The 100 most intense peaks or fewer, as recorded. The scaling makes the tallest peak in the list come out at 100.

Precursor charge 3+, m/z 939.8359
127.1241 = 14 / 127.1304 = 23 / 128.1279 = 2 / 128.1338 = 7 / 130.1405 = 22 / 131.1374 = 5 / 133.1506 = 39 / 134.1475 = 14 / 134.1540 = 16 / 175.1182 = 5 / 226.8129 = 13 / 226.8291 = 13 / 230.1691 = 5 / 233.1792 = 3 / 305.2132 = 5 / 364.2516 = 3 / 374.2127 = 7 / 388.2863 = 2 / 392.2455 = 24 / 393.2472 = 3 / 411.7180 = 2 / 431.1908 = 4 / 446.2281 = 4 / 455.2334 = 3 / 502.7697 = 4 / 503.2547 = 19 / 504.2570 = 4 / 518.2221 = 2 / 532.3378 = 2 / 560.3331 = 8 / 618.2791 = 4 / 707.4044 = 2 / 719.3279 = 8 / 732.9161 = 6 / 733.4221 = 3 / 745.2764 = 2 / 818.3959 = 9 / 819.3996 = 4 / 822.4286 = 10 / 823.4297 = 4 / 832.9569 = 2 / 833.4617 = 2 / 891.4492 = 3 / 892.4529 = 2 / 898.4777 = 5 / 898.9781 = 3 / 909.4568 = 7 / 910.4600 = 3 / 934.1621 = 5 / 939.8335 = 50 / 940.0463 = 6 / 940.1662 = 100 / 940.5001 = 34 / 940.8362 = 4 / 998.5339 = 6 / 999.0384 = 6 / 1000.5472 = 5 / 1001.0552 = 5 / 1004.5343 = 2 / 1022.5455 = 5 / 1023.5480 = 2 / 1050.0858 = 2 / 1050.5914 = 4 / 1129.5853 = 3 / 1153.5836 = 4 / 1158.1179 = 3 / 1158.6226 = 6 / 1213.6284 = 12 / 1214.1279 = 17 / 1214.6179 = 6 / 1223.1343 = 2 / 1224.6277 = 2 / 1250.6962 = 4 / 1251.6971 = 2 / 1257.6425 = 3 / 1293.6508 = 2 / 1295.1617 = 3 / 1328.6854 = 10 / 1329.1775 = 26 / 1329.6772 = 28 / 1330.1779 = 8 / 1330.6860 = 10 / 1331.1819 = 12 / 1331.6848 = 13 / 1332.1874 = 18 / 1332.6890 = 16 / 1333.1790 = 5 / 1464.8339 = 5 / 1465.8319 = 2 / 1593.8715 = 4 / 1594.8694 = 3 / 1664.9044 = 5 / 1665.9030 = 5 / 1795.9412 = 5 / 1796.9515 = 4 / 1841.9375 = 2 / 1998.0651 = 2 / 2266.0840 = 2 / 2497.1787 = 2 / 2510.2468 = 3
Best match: (+304.21)-SPAFDSIMAETLK(+304.21)VTDEAQR [99%]
Mods: a TMTpro tag on the N-terminus and a TMTpro tag on K13
Theoretical neutral mass: 2816.4875 Da
Share of listed intensity explained: 73%
Cleavages seen: 16 of 19
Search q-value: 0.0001
Stretches of unproven order: P2-A3, T11-L12, A18-Q19
Annotation: tag reporter 127.12 | tag reporter 127.13 | tag reporter 128.13 | tag reporter 128.13 | tag reporter 130.14 | tag reporter 131.14 | tag reporter 133.15 | tag reporter 134.15 | tag reporter 134.15 | y(1) 175.12 | tag ion 305.21 | a(1) 364.25 | y(3) 374.21 | b(1) 392.25 | b(1) isotope 393.25 | internal PAFD 431.19 | y(4) 503.25 | y(4) isotope 504.26 | internal PAFDS 518.22 | a(3) 532.34 | b(3) 560.33 | y(5) 618.28 | b(4) 707.40 | y(6) 719.33 | y(10)^2+ 732.92 | y(10)^2+ isotope 733.42 | y(7) 818.40 | y(7) isotope 819.40 | b(5) 822.43 | b(5) isotope 823.43 | y(12)^2+ 832.96 | y(12)^2+ isotope 833.46 | b(6)-H2O 891.45 | b(6)-H2O isotope 892.45 | y(13)^2+ 898.48 | y(13)^2+ isotope 898.98 | b(6) 909.46 | b(6) isotope 910.46 | precursor-NH3^3+ 934.16 | precursor^3+ 939.83 | precursor^3+ isotope 940.17 | precursor^3+ 2nd isotope 940.50 | precursor^3+ 3rd isotope 940.84 | y(15)^2+ 998.53 | y(15)^2+ isotope 999.04 | b(13)^2+ 1000.55 | b(13)^2+ isotope 1001.06 | b(7)-H2O 1004.53 | b(7) 1022.55 | b(7) isotope 1023.55 | b(14)^2+ 1050.09 | b(14)^2+ isotope 1050.59 | y(17)^2+ 1129.59 | b(8) 1153.58 | b(16)^2+ 1158.12 | b(16)^2+ isotope 1158.62 | y(19)^2+ 1213.63 | y(19)^2+ isotope 1214.13 | b(9) 1224.63 | y(8) 1250.70 | y(8) isotope 1251.70 | y(10) 1464.83 | y(10) isotope 1465.83 | y(11) 1593.87 | y(11) isotope 1594.87 | y(12) 1664.90 | y(12) isotope 1665.90 | y(13) 1795.94 | y(13) isotope 1796.95

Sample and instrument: Proteins were subjected to digestion with trypsin. Instrument | Orbitrap Fusion Lumos.